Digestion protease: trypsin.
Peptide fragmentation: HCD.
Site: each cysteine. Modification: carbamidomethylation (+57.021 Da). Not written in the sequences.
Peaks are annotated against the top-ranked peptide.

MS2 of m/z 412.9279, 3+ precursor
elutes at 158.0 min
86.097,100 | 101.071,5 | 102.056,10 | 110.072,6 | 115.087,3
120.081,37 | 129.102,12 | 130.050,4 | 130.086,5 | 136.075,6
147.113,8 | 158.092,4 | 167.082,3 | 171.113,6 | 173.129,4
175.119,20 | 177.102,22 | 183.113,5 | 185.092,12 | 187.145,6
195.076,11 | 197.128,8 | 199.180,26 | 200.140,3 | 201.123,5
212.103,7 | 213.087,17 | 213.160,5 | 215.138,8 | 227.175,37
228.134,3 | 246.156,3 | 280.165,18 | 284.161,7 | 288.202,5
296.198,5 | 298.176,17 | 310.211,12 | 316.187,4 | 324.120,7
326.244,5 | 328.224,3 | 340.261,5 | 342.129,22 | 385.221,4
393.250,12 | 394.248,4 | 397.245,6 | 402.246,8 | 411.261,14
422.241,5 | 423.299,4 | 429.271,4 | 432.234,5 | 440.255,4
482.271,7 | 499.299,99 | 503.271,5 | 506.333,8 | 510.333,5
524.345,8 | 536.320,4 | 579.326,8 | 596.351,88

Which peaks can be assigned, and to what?
* 86.097 = L/I immonium
* 158.092 = y1-NH3
* 173.129 = internal TV-CO
* 175.119 = y1
* 183.113 = internal TV-H2O
* 187.145 = internal IT-CO
* 197.128 = internal VP
* 199.180 = a2
* 200.140 = internal NL-CO
* 201.123 = internal TV
* 212.103 = internal PN
* 215.138 = internal IT
* 227.175 = b2
* 228.134 = internal NL
* 280.165 = internal TVP-H2O
* 288.202 = y2
* 298.176 = internal TVP
* 310.211 = internal LIT-H2O
* 316.187 = internal ITT
* 328.224 = internal LIT
* 340.261 = b3
* 385.221 = y3-NH3
* 402.246 = y3
* 422.241 = internal PPNL
* 423.299 = b4-H2O
* 429.271 = internal LITT
* 440.255 = y8-H2O²⁺
* 482.271 = y4-NH3
* 499.299 = y4
* 524.345 = b5-H2O
* 579.326 = y5-NH3
* 596.351 = y5

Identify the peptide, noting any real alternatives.
ILITTVPPNLR - 0.99

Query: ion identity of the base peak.
m/z 86.097 is identified as L/I immonium, representing the immonium ion of leucine or isoleucine.

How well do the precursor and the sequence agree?
A theoretical m/z of 412.9273 puts the error at +1.4 ppm.

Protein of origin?
Interleukin enhancer-binding factor 2 (ILF2, Q12905), residues 175 to 185.

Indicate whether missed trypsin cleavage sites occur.
Zero.